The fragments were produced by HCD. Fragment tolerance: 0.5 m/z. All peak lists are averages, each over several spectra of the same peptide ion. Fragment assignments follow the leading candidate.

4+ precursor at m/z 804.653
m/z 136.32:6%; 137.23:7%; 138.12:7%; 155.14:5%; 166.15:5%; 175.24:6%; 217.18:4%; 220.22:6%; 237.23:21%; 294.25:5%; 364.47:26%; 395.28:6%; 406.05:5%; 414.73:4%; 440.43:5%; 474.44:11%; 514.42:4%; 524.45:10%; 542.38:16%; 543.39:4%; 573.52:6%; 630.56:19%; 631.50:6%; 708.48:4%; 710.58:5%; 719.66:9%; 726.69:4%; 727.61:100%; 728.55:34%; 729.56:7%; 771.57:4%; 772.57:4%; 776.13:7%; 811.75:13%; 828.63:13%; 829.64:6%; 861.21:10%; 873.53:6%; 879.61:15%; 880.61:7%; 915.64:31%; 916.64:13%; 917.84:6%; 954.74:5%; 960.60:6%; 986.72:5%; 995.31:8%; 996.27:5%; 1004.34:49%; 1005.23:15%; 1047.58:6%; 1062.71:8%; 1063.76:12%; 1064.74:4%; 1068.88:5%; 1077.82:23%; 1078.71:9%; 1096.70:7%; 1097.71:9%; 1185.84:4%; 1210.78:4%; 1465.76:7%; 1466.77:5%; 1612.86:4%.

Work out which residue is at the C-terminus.
Arginine (R)

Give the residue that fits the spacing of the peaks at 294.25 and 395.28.
A residue mass of 101.05, that of threonine (T), matches the observed gap of 101.03.

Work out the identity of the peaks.
y1 (175.24), b2 (237.23), b3 (294.25), y7^2+ (364.47), b4 (395.28), y4 (474.44), a5 (514.42), b5-18 (524.45), b5 (542.38), b5 isotope (543.39), y5 (573.52), y6 (630.56), y6 isotope (631.50), b7-18 (708.48), b14^2+ (719.66), y7 (727.61), y7 isotope (728.55), b16^2+ (811.75), y8 (828.63), y8 isotope (829.64), b17^2+ (861.21), b8 (873.53), y9 (915.64), y9 isotope (916.64), b9 (960.60), b20-18^2+ (995.31), b20^2+ (1004.34), y10 (1062.71), b21^2+ (1077.82), b23-18^2+ (1185.84)

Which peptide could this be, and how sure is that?
* VHGTFPSFSPDGAHIAVNGDFFSTPGVSVLR (secure)

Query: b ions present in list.
b2, b3, b4, b5, b8, b9, b14, b16, b17, b20 and b21.

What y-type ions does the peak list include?
y1, y4, y5, y6, y7, y8, y9 and y10.